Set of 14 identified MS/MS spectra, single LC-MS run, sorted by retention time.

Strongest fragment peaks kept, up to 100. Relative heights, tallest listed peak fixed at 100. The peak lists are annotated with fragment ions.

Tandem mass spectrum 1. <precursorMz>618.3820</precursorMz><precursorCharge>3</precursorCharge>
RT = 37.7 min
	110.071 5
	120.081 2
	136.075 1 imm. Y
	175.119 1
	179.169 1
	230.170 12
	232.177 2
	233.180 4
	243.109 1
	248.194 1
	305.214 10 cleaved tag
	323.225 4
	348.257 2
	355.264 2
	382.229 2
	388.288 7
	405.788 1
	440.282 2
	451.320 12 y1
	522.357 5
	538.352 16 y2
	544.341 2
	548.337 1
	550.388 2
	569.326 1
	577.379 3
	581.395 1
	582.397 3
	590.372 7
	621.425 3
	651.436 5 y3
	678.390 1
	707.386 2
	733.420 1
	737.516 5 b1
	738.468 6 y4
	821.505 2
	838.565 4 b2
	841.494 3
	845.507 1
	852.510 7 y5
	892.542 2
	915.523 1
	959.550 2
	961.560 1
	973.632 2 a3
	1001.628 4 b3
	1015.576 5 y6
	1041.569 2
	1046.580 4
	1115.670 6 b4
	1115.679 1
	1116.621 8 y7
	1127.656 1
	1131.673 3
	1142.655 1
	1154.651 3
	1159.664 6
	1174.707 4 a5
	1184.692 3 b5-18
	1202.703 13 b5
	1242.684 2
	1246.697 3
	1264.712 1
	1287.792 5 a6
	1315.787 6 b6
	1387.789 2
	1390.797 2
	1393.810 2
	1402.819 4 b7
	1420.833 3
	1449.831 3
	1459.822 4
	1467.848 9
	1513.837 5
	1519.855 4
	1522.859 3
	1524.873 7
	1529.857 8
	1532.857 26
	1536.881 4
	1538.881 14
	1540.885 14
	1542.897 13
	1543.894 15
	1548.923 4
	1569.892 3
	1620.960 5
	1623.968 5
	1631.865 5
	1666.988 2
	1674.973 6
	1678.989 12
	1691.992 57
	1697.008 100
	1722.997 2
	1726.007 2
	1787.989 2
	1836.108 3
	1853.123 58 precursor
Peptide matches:
* [+304.2071]-K[+304.2071]TYNSISK[+304.2071] [99%]

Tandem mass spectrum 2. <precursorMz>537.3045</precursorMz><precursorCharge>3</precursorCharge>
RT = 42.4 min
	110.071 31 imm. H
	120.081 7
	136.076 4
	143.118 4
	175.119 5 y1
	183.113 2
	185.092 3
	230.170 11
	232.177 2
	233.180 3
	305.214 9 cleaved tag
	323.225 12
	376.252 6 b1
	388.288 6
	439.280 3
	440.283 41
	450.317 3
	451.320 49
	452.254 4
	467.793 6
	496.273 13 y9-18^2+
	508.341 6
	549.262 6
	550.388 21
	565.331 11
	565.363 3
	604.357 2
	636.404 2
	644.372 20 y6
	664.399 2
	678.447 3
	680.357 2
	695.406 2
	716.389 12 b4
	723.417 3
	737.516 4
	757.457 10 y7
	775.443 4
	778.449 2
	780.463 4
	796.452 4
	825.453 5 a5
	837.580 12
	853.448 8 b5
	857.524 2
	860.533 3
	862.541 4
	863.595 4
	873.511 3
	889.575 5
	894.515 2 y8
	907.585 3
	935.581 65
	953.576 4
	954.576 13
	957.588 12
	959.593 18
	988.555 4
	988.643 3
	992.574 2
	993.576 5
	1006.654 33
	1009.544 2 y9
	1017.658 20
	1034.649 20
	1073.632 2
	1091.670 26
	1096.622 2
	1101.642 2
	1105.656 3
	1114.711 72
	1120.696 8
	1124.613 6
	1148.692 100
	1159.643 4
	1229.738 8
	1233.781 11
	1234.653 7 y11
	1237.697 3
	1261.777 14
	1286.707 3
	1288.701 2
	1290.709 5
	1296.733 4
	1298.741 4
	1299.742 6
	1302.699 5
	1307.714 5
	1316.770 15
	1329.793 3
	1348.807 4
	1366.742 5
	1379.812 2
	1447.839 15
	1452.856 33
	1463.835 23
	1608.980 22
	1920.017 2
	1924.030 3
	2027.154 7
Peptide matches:
* [+304.2071]-APQDHIGAVLER [90%]

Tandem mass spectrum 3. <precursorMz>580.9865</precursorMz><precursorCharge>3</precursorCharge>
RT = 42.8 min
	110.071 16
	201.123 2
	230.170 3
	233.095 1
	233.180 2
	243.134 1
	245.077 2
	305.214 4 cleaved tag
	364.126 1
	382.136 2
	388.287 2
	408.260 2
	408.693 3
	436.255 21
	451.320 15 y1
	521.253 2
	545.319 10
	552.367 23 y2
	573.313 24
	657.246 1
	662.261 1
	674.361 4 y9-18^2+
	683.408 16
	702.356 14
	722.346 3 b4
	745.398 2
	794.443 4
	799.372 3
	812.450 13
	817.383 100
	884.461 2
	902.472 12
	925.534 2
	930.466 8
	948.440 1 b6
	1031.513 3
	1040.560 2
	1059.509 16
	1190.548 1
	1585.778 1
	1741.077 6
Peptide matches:
* [+304.2071]-AC[+57.0215]EGPELQTK[+304.2071] [90%]
Probable co-eluting peptide: [+304.2071]-MHEDIEMTK[+304.2071], charge 3, m/z 581.31; its peaks: b2 at 573.313, y3 at 683.408, b3 at 702.356, y4 at 812.450, b4 at 817.383, y5 at 925.534, b5 at 930.466, y6 at 1040.560, b6 at 1059.509, b7 at 1190.548

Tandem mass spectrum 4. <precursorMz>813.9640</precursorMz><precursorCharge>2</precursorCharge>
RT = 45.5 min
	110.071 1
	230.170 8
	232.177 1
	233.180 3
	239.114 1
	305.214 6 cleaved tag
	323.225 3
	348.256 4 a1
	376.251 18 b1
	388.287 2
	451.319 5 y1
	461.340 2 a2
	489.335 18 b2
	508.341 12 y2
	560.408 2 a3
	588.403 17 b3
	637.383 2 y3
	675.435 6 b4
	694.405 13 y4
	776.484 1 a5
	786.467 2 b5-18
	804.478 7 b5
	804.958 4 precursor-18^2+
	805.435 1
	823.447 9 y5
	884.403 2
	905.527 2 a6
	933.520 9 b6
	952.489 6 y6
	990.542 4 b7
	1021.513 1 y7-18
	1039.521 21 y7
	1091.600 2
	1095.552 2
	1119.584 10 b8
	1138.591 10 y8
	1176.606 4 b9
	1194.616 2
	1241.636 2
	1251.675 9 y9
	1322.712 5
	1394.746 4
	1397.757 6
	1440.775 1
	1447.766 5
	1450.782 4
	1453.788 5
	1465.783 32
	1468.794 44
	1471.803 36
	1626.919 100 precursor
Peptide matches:
* [+304.2071]-ALVSEEGEGK[+304.2071] [99%]

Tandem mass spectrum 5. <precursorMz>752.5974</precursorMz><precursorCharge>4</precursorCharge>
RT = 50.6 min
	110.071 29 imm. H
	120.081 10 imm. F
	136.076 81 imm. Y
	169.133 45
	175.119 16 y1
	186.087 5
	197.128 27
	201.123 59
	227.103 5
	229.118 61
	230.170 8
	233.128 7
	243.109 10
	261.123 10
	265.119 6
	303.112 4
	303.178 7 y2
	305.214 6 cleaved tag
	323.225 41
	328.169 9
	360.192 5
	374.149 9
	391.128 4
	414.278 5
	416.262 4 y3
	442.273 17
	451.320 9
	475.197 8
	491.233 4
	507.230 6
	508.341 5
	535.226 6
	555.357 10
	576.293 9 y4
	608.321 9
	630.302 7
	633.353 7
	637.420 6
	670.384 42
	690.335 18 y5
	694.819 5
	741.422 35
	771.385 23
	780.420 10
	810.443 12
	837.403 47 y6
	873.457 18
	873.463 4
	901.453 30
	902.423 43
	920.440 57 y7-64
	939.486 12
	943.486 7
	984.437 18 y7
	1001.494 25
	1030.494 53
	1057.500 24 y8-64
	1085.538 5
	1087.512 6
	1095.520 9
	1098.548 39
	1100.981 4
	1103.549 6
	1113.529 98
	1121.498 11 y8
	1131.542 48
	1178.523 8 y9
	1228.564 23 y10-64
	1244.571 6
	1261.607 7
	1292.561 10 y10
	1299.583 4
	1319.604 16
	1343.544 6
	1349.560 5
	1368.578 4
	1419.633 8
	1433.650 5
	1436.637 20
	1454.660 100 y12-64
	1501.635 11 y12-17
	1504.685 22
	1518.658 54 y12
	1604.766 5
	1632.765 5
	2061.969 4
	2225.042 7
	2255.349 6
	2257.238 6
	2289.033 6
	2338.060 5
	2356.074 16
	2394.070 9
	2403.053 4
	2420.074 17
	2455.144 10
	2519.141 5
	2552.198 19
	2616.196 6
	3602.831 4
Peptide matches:
* [+304.2071]-VEYPVMYSTDPENGHM[+15.9949]FNC[+57.0215]IQR [99%]

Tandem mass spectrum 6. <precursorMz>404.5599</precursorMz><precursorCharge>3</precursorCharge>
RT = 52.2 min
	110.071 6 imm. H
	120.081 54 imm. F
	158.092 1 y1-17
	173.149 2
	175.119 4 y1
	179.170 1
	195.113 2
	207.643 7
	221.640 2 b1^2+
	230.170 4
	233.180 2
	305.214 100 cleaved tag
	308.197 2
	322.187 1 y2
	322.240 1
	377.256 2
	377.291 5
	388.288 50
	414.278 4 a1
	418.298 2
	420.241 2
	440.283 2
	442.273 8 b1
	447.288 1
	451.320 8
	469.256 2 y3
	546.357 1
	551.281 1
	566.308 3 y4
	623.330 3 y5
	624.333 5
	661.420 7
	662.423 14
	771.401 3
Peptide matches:
* [+304.2071]-HFGPFFR [99%]

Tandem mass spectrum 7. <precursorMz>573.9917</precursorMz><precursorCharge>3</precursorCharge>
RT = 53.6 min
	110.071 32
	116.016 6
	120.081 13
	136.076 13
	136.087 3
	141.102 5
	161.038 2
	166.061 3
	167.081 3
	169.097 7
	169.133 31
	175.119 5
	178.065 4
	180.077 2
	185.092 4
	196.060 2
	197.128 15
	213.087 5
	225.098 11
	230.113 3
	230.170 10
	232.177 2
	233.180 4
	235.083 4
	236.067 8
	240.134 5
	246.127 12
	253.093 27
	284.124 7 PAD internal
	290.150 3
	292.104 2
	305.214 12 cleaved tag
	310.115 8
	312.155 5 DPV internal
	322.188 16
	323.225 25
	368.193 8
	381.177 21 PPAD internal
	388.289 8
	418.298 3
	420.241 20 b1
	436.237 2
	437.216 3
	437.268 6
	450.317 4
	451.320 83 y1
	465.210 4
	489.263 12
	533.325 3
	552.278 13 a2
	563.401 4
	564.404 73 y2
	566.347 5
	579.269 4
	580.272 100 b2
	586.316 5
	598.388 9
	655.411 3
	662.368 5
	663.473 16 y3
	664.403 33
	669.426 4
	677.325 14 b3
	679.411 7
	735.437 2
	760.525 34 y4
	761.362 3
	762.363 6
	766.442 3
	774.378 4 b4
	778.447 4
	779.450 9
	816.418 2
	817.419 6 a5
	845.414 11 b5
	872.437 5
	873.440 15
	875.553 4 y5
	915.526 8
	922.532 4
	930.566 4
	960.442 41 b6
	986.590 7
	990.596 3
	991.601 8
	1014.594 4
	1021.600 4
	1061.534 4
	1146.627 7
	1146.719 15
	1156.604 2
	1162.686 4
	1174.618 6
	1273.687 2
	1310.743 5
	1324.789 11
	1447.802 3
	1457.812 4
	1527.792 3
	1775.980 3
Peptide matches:
* [+304.2071]-DC[+57.0215]PPADPVIK[+304.2071] [99%]

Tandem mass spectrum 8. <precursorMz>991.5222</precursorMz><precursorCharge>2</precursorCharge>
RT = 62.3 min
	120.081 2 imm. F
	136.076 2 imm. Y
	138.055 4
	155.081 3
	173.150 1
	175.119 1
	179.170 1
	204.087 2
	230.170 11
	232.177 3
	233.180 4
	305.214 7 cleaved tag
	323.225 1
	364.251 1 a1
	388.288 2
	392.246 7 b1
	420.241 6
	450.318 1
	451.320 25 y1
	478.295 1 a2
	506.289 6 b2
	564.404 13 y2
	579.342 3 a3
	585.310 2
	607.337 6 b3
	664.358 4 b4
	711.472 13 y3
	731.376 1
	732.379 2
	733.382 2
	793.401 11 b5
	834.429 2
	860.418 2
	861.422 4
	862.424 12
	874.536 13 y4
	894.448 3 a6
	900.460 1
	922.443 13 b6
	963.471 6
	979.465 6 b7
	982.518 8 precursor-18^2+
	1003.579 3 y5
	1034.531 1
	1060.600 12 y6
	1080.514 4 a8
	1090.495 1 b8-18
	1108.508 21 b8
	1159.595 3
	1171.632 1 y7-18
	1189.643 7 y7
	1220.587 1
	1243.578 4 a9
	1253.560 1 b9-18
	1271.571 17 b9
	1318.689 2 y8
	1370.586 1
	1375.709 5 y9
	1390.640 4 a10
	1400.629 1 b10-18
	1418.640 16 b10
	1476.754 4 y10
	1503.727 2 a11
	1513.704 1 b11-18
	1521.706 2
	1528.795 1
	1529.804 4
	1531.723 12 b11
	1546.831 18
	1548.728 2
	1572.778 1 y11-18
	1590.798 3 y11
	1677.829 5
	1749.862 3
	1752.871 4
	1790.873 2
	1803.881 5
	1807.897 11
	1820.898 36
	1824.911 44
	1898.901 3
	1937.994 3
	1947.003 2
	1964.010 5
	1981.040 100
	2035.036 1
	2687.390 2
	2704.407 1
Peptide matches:
* [+304.2071]-SNTGEEGEYFLK[+304.2071] [99%]

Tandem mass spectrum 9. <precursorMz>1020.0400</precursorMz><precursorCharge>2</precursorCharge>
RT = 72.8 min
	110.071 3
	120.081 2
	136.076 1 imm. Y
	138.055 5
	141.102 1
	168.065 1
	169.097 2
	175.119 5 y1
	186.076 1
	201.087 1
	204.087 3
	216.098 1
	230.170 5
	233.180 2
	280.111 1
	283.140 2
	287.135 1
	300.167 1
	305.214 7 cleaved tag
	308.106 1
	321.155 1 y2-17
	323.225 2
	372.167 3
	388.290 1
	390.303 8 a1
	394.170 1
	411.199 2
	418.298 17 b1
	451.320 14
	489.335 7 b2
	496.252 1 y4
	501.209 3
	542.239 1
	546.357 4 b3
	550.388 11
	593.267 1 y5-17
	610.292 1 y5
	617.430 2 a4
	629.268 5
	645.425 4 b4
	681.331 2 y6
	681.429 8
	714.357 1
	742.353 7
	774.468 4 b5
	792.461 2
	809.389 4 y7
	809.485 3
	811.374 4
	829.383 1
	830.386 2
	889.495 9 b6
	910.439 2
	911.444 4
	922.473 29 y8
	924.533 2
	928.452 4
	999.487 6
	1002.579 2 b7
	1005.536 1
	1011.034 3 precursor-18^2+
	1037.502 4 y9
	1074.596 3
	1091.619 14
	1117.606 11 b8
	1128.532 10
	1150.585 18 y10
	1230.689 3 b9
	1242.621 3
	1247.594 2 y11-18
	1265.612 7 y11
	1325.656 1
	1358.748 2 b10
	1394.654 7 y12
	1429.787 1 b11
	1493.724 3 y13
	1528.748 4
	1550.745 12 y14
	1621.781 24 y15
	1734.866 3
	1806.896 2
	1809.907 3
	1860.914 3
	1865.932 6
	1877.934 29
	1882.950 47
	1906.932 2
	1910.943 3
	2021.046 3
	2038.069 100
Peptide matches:
* [+304.2071]-IAGVEDIDIQANSAYR [99%]

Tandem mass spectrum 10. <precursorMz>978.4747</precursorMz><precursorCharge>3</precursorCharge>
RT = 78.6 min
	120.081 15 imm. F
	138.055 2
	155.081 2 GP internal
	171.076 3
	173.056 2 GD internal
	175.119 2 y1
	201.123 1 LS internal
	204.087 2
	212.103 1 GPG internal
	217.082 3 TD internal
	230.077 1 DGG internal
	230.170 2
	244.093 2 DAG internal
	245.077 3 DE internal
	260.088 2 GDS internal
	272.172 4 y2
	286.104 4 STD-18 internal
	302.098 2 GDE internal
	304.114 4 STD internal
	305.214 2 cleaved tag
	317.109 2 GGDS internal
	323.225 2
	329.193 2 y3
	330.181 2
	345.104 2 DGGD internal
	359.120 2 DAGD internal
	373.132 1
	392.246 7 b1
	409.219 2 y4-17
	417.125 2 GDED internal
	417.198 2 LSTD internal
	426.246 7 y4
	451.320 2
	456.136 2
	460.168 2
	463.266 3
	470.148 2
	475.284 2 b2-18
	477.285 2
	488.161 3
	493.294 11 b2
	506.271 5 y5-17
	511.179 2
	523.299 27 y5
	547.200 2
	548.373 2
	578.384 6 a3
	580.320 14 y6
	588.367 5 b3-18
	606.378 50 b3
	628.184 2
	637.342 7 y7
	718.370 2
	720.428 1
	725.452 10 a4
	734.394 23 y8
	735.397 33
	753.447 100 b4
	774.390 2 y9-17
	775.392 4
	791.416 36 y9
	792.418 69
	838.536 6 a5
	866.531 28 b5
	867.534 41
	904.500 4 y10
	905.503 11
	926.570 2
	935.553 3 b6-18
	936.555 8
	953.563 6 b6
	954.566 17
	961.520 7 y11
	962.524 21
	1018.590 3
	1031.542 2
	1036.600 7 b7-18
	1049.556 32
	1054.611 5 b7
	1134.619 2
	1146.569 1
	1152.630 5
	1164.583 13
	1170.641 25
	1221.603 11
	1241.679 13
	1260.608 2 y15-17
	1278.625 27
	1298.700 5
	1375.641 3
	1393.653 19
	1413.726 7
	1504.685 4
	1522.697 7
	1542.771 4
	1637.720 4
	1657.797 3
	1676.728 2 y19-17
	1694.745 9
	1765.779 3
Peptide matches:
* [+304.2071]-STLFLSTDAGDEDGGDSGLGPGGPPGPR [99%]

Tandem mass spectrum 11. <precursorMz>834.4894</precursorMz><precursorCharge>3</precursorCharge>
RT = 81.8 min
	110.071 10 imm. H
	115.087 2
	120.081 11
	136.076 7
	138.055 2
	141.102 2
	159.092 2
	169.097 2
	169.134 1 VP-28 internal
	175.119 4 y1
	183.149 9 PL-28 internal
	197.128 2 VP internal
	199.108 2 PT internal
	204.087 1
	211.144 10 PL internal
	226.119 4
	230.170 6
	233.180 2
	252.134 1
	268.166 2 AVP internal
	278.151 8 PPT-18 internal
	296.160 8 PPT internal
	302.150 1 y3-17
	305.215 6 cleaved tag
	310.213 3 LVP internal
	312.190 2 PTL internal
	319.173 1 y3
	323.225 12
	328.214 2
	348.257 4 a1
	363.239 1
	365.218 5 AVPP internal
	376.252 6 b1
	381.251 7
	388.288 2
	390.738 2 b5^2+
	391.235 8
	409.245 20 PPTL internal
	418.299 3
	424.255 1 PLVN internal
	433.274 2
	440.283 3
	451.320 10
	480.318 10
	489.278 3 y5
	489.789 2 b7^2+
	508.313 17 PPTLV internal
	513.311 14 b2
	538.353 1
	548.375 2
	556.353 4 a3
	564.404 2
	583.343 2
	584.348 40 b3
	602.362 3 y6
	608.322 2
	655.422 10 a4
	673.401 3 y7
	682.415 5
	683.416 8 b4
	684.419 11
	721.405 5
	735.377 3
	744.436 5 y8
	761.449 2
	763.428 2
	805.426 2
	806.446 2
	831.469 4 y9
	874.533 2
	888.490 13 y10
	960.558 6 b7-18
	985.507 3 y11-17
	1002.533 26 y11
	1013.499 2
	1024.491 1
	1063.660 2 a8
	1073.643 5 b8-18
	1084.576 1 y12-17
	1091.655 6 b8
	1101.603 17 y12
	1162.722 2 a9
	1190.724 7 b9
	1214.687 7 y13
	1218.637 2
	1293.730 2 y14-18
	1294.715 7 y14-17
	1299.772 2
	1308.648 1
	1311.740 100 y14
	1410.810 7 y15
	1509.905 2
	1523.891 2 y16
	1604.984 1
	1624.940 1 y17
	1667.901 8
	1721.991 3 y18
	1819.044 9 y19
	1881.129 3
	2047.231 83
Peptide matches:
* [+304.2071]-AHAVPPTLVPLVNGSAALGLSGR [99%]

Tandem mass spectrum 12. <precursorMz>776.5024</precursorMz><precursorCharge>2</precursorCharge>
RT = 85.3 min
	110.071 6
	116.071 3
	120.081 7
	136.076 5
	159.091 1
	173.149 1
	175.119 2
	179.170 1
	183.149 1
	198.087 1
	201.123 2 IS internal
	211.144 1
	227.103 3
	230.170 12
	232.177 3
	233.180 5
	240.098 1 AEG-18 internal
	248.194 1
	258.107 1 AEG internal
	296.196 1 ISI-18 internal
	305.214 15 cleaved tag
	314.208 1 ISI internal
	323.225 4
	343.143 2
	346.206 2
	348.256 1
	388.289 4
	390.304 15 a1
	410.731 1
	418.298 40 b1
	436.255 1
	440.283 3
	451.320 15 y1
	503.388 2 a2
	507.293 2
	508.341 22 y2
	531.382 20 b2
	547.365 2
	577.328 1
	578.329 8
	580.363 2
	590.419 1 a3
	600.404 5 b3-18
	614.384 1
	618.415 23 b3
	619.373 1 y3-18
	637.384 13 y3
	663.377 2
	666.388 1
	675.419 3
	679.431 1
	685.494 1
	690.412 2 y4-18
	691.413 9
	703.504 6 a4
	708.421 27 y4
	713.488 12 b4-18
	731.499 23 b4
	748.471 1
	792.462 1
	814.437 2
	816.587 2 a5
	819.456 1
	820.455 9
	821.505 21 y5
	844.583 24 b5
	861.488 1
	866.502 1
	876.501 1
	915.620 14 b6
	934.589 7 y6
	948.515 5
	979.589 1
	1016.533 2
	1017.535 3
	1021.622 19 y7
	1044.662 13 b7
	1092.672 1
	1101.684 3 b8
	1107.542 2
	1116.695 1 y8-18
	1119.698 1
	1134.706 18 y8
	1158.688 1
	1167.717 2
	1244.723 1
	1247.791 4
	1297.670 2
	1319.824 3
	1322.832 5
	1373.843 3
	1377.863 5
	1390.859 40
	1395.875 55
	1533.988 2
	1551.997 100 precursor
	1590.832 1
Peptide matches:
* [+304.2071]-IISIIAEGK[+304.2071] [99%]
Probable co-eluting peptide: [+304.2071]-MAALEQC[+57.0215]LSEP, charge 2, m/z 776.89; its peaks: y1 at 116.071, b2 at 507.293, b3 at 578.329, b4 at 691.413, b5 at 820.455, b6 at 948.515

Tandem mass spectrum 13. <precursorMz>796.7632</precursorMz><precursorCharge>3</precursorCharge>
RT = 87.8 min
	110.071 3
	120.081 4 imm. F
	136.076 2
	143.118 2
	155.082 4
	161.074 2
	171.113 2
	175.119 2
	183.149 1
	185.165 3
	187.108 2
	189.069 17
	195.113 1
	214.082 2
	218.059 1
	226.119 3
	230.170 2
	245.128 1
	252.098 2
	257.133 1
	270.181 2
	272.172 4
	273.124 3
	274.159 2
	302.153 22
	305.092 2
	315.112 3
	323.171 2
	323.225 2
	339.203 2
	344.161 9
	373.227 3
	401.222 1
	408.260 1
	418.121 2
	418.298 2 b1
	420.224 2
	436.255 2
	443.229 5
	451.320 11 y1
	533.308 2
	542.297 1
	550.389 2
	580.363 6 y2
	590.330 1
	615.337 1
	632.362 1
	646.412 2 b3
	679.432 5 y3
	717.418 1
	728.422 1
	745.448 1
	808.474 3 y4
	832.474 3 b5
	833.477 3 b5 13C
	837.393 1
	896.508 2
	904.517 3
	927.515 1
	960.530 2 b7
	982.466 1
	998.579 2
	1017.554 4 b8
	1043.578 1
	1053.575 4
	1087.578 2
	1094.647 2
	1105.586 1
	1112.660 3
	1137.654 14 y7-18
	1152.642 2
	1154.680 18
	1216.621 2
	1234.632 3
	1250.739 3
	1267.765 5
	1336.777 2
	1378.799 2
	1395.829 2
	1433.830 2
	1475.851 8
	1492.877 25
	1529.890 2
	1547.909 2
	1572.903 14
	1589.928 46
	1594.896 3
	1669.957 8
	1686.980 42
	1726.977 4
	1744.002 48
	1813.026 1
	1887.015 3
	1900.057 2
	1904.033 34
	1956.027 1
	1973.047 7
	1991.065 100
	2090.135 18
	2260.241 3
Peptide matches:
* [+304.2071]-LLDGEAGGSELFSEVEK[+304.2071] [90%]

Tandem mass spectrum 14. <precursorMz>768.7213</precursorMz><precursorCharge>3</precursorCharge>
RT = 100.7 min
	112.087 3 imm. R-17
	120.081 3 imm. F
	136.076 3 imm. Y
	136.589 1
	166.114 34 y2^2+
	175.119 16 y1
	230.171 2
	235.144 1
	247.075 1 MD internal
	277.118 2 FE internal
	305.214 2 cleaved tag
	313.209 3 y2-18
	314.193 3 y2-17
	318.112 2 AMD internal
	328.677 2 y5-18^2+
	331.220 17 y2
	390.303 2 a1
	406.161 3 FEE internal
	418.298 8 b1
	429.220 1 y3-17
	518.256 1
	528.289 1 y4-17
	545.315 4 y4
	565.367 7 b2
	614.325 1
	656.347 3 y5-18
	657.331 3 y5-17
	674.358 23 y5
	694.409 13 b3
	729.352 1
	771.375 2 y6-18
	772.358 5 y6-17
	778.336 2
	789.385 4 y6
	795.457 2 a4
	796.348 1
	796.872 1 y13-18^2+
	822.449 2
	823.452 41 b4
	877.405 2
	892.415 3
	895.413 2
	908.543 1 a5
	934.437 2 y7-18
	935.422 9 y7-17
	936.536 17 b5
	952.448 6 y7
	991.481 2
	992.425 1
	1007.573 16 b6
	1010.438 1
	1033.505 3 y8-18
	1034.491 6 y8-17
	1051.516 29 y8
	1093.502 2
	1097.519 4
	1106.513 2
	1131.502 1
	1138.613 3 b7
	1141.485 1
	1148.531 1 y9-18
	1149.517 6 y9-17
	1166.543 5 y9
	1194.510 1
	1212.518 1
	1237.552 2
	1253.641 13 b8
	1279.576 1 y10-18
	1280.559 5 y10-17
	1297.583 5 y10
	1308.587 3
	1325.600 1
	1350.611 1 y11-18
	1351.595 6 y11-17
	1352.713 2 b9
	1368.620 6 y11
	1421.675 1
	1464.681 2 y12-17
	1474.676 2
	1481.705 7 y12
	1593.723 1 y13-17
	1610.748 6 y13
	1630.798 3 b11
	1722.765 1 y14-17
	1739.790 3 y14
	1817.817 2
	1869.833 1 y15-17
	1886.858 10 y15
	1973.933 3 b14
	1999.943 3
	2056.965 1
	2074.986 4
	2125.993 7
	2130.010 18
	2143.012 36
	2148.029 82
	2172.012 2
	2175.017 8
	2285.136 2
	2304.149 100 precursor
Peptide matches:
* [+304.2071]-LFEELAMDVYDEVDRR [99%]

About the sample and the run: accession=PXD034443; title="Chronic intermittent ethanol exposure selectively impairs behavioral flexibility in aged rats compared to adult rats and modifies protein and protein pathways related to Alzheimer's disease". Sample organism: Rattus norvegicus. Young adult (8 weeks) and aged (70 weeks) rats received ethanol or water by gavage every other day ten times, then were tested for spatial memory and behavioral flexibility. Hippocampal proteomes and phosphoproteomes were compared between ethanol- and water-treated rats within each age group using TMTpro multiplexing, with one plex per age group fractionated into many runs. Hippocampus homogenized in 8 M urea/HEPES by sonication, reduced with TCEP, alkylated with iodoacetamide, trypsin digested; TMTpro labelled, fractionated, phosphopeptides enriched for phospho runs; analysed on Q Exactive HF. Recorded for this sample: material: hippocampus; time: young adult (8 weeks old at start); tmt mix: ethanol gavage and water gavage rats; fraction: 19. Protease for the digest: trypsin. The instrument used was Q Exactive HF.